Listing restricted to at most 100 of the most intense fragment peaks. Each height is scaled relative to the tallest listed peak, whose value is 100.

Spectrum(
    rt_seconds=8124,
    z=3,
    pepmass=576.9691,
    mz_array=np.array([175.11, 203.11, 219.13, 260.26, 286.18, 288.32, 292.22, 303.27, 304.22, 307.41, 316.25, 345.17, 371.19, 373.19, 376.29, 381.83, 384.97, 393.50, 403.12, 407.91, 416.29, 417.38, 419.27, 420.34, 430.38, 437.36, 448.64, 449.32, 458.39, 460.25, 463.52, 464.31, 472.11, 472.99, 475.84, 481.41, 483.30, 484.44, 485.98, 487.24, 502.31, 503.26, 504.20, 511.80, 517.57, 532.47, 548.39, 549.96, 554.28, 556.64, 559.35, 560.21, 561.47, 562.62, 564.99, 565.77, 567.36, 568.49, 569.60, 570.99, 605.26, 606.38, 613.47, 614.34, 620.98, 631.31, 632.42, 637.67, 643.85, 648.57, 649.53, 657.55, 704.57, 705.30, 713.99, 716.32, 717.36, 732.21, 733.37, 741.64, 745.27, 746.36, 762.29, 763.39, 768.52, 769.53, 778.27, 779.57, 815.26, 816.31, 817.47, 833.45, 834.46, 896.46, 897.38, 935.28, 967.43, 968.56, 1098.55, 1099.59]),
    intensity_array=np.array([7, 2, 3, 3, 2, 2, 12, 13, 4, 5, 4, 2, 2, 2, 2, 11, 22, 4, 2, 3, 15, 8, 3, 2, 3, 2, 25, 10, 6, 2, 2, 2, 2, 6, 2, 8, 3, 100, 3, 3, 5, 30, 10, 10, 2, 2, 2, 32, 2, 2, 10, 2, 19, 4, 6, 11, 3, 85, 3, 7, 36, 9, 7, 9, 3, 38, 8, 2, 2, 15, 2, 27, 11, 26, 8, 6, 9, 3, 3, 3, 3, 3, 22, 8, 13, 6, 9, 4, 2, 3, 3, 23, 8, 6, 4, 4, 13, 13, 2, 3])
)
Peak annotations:
175.11: y1
303.27: y2
416.29: y3
503.26: y4
631.31: y5
762.29: y6
381.83: y6++
833.45: y7
481.41: y8++
345.17: b1
458.39: b2
605.26: b3
768.52: b4
896.46: b5
967.43: b6
484.44: b6++
1098.55: b7
549.96: b7++
657.55: b9++
778.27: b11++
648.57: b9-H2O++
504.20: y4 isotope
606.38: b3 isotope
632.42: y5 isotope
763.39: y6 isotope
769.53: b4 isotope
834.46: y7 isotope
897.38: b5 isotope
Interpretation: [TMT6plex]-DLFYQAMQSLQR (prob. 0.99)
Modified residues: a TMT 6/10/11-plex tag on the N-terminus | Formula: C74[13C]4H122N19[15N]O22S | Calculated mass: 1727.8868 Da | Cleavages seen: 11 of 11 | Organism: Paratrimastix pyriformis | Order taken from the database: none

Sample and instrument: The sample derives from Paratrimastix pyriformis. Recorded for this sample: material: cells; tmt channels: differential centrifugation subcellular fractions (LOPIT). The digesting enzyme was trypsin. Peptides were fragmented with CID and the spectra were recorded on Orbitrap Fusion. Fragments were measured at unit resolution, so match them within 0.5 m/z.